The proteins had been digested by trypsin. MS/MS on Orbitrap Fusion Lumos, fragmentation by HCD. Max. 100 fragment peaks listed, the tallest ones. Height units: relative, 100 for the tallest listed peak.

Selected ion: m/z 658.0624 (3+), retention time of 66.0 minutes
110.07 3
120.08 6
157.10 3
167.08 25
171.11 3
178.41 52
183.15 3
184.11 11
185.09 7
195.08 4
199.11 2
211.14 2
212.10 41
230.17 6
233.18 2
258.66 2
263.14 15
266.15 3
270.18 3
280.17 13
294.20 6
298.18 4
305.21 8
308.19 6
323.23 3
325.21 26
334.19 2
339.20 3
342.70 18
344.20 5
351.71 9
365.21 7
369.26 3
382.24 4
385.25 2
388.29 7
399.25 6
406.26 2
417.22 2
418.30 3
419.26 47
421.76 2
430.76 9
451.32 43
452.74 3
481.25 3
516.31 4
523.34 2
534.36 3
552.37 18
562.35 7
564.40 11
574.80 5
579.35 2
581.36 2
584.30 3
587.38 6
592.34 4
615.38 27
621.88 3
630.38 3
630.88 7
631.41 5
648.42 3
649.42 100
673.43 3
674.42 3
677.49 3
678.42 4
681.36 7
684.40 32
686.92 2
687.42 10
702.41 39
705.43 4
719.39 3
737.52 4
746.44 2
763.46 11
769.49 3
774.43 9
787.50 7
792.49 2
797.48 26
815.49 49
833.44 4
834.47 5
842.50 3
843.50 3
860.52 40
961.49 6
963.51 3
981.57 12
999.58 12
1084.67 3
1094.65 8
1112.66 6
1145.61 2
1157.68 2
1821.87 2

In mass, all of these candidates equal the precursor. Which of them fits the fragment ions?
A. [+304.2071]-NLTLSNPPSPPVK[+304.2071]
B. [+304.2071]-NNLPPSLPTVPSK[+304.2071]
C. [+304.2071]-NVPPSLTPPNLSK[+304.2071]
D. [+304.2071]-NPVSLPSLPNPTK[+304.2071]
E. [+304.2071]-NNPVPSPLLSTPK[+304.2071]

D, namely [+304.2071]-NPVSLPSLPNPTK[+304.2071].

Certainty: 99%
Assigned peaks: int PS-CO 157.10 | int PS-H2O 167.08 | int PT-CO 171.11 | int LP-CO 183.15 | int PN-CO 184.11 | int PS 185.09 | int PT 199.11 | int LP 211.14 | int PN 212.10 | int SLP-H2O 280.17 | int SLP 298.18 | whole tag 305.21 | y3++ 325.21 | y4++ 382.24 | b1+ 419.26 | y5-H2O++ 421.76 | y5++ 430.76 | y1+ 451.32 | b2+ 516.31 | y2-H2O+ 534.36 | y2+ 552.37 | y8++ 579.35 | a3+ 587.38 | b3+ 615.38 | y3-H2O+ 631.41 | y3+ 649.42 | a4+ 674.42 | b4-H2O+ 684.40 | b4+ 702.41 | y4-NH3+ 746.44 | y4+ 763.46 | a5+ 787.50 | b5-H2O+ 797.48 | b5+ 815.49 | y5-H2O+ 842.50 | y5-NH3+ 843.50 | y5+ 860.52 | b7-H2O+ 981.57 | b7+ 999.58 | a8+ 1084.67 | b8-H2O+ 1094.65 | b8+ 1112.66 | y8+ 1157.68